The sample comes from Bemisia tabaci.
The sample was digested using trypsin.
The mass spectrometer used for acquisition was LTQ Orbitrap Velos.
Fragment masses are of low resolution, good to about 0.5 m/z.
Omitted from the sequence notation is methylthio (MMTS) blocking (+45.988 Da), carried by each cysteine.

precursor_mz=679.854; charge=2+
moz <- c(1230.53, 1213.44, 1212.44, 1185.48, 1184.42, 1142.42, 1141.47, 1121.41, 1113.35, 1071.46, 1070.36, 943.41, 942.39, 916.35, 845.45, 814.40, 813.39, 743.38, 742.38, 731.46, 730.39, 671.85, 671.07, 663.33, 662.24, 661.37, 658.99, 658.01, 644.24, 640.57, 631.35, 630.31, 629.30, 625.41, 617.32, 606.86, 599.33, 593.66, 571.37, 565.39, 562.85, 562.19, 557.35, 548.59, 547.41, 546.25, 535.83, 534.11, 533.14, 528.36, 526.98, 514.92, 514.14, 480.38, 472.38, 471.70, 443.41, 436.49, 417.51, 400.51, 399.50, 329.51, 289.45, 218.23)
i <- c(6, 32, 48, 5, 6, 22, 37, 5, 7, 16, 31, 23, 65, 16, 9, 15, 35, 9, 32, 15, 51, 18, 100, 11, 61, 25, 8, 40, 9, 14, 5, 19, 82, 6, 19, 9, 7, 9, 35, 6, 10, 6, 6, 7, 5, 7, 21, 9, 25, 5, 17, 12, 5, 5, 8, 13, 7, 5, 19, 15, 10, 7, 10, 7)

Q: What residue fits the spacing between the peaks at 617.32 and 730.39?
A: The gap amounts to 113.07; the matching residue is leucine or isoleucine (L/I) at residue mass 113.08.

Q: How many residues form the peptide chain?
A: It has 13 residues.

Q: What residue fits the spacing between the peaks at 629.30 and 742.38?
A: The match is leucine or isoleucine (L/I): gap 113.08, residue mass 113.08.

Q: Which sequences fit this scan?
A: ATNRADIAEQAAK
P(correct): 0.99
Lower-ranked matches: none

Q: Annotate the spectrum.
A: precursor-H2O++ (671.07); b6 (629.30); b9 (942.39); y7 (730.39); b12 (1212.44); b11 (1141.47); b11++ (571.37); b8 (813.39); b12 13C (1213.44); b7 (742.38); b10 (1070.36); b9 13C (943.41); b11 13C (1142.42); b10++ (535.83); b6 13C (630.31); y6 (617.32); b10 13C (1071.46); y9 (916.35); y7 13C (731.46); b8 13C (814.40); b9++ (471.70); b7 13C (743.38); y8 (845.45); b12++ (606.86); y12++ (644.24); y11++ (593.66); y6-H2O (599.33); y5 (546.25); y2 (218.23); b4 (443.41); b5 (514.14)